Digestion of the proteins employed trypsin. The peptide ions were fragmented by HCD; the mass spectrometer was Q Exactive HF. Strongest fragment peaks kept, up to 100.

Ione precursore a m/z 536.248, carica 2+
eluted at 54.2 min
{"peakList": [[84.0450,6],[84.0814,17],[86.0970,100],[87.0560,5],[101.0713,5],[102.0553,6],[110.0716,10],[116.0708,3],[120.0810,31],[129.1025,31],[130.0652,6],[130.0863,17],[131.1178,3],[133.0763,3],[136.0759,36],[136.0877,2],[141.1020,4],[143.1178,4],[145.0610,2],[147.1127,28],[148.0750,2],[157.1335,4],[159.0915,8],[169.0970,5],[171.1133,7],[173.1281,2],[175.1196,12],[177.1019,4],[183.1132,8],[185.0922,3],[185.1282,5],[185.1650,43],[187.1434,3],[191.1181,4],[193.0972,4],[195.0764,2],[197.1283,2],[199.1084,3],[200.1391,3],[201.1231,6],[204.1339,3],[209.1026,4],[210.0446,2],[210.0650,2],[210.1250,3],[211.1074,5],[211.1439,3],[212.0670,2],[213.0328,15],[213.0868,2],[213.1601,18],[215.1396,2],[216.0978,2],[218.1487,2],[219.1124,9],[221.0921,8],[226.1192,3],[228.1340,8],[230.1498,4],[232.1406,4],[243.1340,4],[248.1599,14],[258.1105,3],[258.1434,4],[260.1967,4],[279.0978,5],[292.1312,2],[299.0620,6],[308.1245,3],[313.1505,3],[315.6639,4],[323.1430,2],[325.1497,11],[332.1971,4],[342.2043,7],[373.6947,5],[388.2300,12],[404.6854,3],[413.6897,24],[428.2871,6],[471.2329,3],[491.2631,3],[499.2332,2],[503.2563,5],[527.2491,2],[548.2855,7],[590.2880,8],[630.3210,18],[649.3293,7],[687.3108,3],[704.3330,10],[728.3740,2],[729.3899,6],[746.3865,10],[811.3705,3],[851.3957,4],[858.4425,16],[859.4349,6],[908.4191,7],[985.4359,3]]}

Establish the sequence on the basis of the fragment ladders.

The precursor is at m/z 536.248, its charge is 2+, and its neutral mass is 1070.481 Da.

y series from the C-terminal end, starting value H2O + H+ (19.018):
y1 175.1196: +156.1018 = R
y2 232.1406: +57.0210 = G
y 388.2300: +156.0894 = perhaps R, or G + V (order unknown)
y 503.2563: +115.0263 = D
y 590.2880: +87.0317 = S
y 704.3330: +114.0450 = N
y 851.3957: +147.0627 = F
y 908.4191: +57.0234 = G
From the last y ion to the whole peptide (MH+): 163.07 = Y

Partial sequence: YGFNSD[156.0894 Da]GR.

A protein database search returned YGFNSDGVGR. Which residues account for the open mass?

GV accounts for the 156.0894 gap (calc. 156.090).
Total: 1070.478 Da calculated, 1070.481 Da from the precursor.

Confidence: 99%
Labelled peaks:
136.0759 immonium Y
120.0810 immonium F
388.2300 y4+
175.1196 y1+
704.3330 y7+
221.0921 b2+
590.2880 y6+
908.4191 y9+
87.0560 immonium N
503.2563 y5+
193.0972 a2+
232.1406 y2+
851.3957 y8+
687.3108 y7-NH3+